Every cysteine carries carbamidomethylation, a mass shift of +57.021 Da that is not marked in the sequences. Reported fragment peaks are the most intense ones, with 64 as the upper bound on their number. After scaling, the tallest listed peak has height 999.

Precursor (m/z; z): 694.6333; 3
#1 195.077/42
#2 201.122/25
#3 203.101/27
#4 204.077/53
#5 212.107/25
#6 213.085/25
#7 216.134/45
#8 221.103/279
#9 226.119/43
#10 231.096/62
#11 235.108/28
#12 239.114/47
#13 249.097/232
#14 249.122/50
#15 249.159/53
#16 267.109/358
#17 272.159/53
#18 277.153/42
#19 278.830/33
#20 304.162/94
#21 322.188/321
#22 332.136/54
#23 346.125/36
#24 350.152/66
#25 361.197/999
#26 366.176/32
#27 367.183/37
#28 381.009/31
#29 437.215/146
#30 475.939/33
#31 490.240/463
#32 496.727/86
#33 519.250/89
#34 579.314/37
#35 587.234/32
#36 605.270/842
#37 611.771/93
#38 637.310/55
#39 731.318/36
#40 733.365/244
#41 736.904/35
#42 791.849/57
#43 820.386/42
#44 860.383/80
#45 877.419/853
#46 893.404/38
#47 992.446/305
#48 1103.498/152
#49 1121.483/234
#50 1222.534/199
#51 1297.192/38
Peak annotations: int ET-CO = 203.101; int SK = 216.134; int ET = 231.096; int EH-CO = 239.114; int EH-H2O = 249.097; int EH = 267.109; a3 = 272.159; int TED = 346.125; y2 = 361.197; int VEH = 366.176; y5^2 = 367.183; b4 = 437.215; y3 = 490.240; y8^2 = 496.727; y4 = 605.270; y10^2 = 611.771; b6 = 731.318; y5 = 733.365; y6 = 820.386; y7-NH3 = 860.383; y7 = 877.419; y8 = 992.446; y9 = 1121.483; y10 = 1222.534
Candidate peptides: {"AVEHM[Oxidation]FETEDGSKDEWR": "very strong, 99%"}
Mods: oxidation on M5; Chemical formula: C88H128N24O33S; Calculated mass: 2080.8796 Da; Intensity explained: 75%; Cleavages seen: 11 of 16; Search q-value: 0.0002; Protein's organism: Homo sapiens; Measured neutral mass: 2080.878 Da; Residues the ladder does not order: A1-H4, M5-F6, W16-R17

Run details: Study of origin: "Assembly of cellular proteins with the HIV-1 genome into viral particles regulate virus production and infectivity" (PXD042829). Taxonomy: Homo sapiens. Recorded for this sample: strain: SupT1; material: Flag immunoprecipitate from cell lysate. Enzymatic digestion was performed using trypsin. Acquisition was done on Q Exactive. Fragments with a clear isotope pattern were recalculated as singly charged ions.